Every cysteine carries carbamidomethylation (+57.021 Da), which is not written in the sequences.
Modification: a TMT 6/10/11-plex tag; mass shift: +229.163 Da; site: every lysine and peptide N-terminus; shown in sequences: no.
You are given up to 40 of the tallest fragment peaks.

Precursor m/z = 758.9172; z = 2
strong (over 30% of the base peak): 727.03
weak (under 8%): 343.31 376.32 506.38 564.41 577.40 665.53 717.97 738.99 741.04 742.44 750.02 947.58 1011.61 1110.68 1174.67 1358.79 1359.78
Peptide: LYAM[Oxidation]QTGMK
Estimated confidence: 0.90
Calculated monoisotopic mass: 1515.8195 Da
Precursor error: +0.2 ppm
Share of listed intensity explained: 8%
Cleavages seen: 5 of 8
From protein: Vacuolar protein sorting-associated protein VTA1 homolog (VTA1, Q9NP79)
Protein positions: 40-48
Precursor neutral mass: 1515.820 Da
Peaks accounted for: 376.32 y(1), 564.41 y(3), 1174.67 y(8), 343.31 b(1), 506.38 b(2), 577.40 b(3)

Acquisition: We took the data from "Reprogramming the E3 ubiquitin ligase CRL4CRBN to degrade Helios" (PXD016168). Origin (species): Homo sapiens. Sample conditions: run type: fraction series; strain: Jurkat; material: cells; health: T-cell acute lymphoblastic leukemia cell line; time: 4 hours; tmt channels: vehicle (DMSO) x3, ALV1 1 µM, ALV2 1 µM; fraction: 12. The protease used was trypsin. The instrument in this experiment was Orbitrap Fusion Lumos; ions were fragmented by CID. Fragments were measured at unit resolution, so match them within 0.5 m/z.